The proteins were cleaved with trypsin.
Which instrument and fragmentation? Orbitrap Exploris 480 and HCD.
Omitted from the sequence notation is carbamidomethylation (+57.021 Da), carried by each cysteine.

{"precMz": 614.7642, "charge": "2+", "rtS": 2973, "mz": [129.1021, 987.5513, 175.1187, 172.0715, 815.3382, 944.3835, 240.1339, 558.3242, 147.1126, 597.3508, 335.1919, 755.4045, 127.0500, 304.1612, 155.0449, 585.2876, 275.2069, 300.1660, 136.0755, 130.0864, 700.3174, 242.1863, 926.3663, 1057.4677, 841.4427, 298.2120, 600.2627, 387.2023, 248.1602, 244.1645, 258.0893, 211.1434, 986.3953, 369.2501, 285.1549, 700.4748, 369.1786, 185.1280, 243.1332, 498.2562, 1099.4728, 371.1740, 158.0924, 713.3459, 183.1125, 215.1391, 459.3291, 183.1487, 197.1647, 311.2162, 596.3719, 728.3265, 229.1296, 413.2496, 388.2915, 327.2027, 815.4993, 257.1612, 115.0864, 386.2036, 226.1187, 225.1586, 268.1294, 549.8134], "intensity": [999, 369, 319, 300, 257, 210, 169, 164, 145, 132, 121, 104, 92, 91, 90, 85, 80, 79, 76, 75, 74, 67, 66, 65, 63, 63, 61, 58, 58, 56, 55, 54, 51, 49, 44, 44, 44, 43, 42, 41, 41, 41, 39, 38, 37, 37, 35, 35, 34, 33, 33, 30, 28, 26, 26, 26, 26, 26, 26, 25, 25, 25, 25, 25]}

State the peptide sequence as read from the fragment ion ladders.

The precursor, m/z 614.7642 with charge state 2+, has neutral mass 1227.514 Da.

y series | from C-terminus | start H2O + H+ (19.018):
y1 147.1126: +128.0948 = K
y2 248.1602: +101.0476 = T
y3 335.1919: +87.0317 = S
y4 498.2562: +163.0643 = Y
y5 585.2876: +87.0314 = S
y6 700.3174: +115.0298 = D
y7 815.3382: +115.0208 = D
y8 944.3835: +129.0453 = E
y9 1057.4677: +113.0842 = L/I
Delta (MH+ - last y): 171.05 = perhaps G + N (order unknown)

b series read N-terminus first; origin at a proton (1.007):
b2 172.0715: +171.0642 = perhaps G + N (order unknown)
b3 285.1549: +113.0834 = L/I

From these steps alone: [171.0642]LEDDSYSTK. Any L could be I.

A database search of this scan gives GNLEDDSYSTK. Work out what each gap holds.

The gap of 171.0642 is GN, calculated 171.064.
Its calculated mass is 1227.526 Da, and the precursor gives 1227.514.

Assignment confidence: high
Annotation:
129.1021 y1-H2O+
130.0864 y1-NH3+
136.0755 Y immonium
147.1126 y1+
155.0449 b2-NH3+
172.0715 b2+
248.1602 y2+
257.1612 a3+
268.1294 b3-NH3+
285.1549 b3+
335.1919 y3+
498.2562 y4+
585.2876 y5+
700.3174 y6+
815.3382 y7+
926.3663 y8-H2O+
944.3835 y8+
1057.4677 y9+
Probably co-isolated: LKGDDLQAIKK, charge 2, m/z 614.87; its peaks: b2+ 242.1863, y2+ 275.2069, y3+ 388.2915, y4+ 459.3291, y6+ 700.4748, y7+ 815.4993, b8+ 841.4427, y9+ 987.5513